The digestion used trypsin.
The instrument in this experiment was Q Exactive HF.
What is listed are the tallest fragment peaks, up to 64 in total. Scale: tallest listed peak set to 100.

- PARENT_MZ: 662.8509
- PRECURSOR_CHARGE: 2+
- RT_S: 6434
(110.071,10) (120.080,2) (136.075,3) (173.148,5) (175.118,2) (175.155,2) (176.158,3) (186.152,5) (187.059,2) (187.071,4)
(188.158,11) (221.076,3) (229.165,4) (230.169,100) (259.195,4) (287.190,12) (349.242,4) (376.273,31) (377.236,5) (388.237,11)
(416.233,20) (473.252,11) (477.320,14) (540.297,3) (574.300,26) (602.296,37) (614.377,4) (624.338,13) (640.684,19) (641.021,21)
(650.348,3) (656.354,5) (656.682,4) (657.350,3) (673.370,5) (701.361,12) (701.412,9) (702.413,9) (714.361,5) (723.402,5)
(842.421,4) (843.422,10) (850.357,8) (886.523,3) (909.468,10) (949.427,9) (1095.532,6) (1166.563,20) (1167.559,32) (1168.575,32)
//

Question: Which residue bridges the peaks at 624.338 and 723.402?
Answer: Spacing 99.064 -> valine (V), residue mass 99.068.

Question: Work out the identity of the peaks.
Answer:
376.273  y1
624.338  y3
723.402  y4
909.468  y6
287.190  b1
416.233  b2
473.252  b3
602.296  b4
701.361  b5
850.357  b6
949.427  b7
259.195  a1
388.237  a2
574.300  a4
673.370  a5
230.169  tag ion

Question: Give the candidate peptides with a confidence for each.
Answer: (tmt)-GEGEVC(mmts)VK(tmt), 99%
Looks chimeric with: (tmt)-FYSSQVNNISHTK(tmt) [z=3] - y2 477.320, b2 540.297, y3 614.377, y4 701.412, b4 714.361, b5 842.421